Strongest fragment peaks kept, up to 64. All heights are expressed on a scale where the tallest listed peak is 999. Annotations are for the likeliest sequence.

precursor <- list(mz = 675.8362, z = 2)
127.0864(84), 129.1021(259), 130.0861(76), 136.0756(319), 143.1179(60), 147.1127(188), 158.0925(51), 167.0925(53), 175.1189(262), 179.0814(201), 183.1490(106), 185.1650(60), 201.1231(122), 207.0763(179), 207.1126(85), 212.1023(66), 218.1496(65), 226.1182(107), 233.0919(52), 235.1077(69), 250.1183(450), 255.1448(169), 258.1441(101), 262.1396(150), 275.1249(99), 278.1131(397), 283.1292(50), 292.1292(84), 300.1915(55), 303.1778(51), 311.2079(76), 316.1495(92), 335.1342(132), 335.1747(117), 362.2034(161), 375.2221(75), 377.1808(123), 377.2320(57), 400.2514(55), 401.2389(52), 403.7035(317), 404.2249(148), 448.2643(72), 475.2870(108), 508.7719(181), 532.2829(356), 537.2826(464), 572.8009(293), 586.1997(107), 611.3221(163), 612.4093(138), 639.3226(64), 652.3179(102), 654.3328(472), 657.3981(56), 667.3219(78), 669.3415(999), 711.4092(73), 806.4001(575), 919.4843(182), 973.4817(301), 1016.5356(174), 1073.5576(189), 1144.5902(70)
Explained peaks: 136.0756: Imm-Y, 158.0925: y1-NH3, 175.1189: y1, 179.0814: a1, 207.0763: b1, 226.1182: int AGP, 250.1183: a2, 275.1249: int HH, 278.1131: b2, 303.1778: y2, 335.1342: b3, 335.1747: y5^2+, 403.7035: y6^2+, 404.2249: y3, 508.7719: y8^2+, 532.2829: y4, 537.2826: y9^2+, 572.8009: y10^2+, 652.3179: y5-NH3, 667.3219: precursor-NH3^2+, 669.3415: y5, 806.4001: y6, 919.4843: y7, 1016.5356: y8, 1073.5576: y9, 1144.5902: y10
ID: [+43.0058]-YAGPLHHQTQR
Posterior probability: 99%
Modified residues: carbamylation on the N-terminus
Explained intensity: 61%
Source protein: ELAV-like protein 3 (ELAVL3, Q14576)
Taxon: Homo sapiens

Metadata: The biological source of the sample is Homo sapiens. Experimental condition: clinical group: histologically normal; time: fetal; material: brain; extract: basic reversed-phase peptide fractionation; method: basic reversed-phase fractionation, LTQ Orbitrap Elite; fraction: 15. Proteins were cut into peptides with trypsin. Fragmented using HCD.